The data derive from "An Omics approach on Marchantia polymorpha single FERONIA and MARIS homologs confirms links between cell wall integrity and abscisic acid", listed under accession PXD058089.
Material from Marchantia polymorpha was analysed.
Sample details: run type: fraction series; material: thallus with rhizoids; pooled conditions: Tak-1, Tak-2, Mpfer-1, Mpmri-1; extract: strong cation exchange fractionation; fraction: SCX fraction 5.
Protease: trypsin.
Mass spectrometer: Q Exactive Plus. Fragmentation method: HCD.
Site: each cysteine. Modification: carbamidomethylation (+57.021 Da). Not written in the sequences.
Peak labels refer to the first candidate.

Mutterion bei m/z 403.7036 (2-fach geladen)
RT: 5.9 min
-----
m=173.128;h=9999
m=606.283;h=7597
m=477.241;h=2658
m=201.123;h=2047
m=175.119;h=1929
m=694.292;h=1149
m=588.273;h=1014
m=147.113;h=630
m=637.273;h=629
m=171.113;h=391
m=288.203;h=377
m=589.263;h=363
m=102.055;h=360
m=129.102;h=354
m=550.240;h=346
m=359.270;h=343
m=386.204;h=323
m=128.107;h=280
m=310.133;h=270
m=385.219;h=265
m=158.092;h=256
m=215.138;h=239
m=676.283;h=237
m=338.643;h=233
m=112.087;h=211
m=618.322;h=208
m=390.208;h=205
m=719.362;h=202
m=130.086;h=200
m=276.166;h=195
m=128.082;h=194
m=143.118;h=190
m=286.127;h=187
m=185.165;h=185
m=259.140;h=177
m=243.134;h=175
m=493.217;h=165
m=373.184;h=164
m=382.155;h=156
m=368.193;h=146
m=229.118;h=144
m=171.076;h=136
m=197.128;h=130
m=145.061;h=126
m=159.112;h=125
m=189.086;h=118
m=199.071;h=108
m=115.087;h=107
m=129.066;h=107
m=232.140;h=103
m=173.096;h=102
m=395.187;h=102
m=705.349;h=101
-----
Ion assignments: y1+ +R 175.119, y2+ +T 276.166, y3+ +N 390.208, y4+ +S 477.241, y5+ +E 606.283, y6+ +L 719.362, b2+ +SL 201.123, y1-NH3+ 158.092, y2-NH3+ 259.140, y3-NH3+ 373.184, y5-H2O+ 588.273, a2+ 173.128, precursor-NH3++ 395.187, internal LE-CO 215.138, internal LE 243.134, Imm-E 102.055, Imm-R-NH3 112.087
Match: SLESNTR (99%)
Chemical formula: C31H55N11O14
Mass error: -0.4 ppm
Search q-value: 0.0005
Measured neutral mass: 805.393 Da
Residues whose order the peaks leave open: none
Another precursor seems to contribute: LGSGSACR, 2+, precursor 404.19. Ions: b2+ 171.113, y4+ 493.217, y5+ 550.240, y6+ 637.273, y7+ 694.292